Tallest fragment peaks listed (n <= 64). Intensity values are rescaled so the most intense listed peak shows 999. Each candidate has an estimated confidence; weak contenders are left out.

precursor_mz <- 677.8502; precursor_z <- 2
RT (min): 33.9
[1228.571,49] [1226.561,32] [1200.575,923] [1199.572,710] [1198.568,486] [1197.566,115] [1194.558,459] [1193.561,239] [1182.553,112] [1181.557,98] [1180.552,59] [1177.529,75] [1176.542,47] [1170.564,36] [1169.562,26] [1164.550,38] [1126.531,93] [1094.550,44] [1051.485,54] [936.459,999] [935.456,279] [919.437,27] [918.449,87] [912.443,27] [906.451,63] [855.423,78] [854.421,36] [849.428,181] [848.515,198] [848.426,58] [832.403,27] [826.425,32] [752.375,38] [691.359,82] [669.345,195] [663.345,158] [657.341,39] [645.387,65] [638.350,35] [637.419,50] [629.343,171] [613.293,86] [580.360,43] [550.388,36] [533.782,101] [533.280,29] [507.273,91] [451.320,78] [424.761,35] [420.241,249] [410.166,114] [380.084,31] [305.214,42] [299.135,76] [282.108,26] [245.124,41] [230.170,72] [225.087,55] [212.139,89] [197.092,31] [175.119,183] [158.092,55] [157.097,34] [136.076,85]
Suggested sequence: [+304.2071]-DSPSYGS[-18.0106]LSR (80%)
Marked peaks: 935.456 y9, 420.241 b1, 175.119 y1, 507.273 b2, 136.076 Imm-Y, 691.359 b4, 848.426 y8, 158.092 y1-17, 305.214 whole tag, 245.124 y2-17, 854.421 b5, 826.425 a5

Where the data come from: The analysed material came from Homo sapiens. Sample conditions: run type: fraction series; extract: Fe-NTA phosphopeptide enrichment; fraction: 19. Peptides were produced with trypsin as the protease. The fragmentation method was HCD, and the measurements were made on Orbitrap Ascend.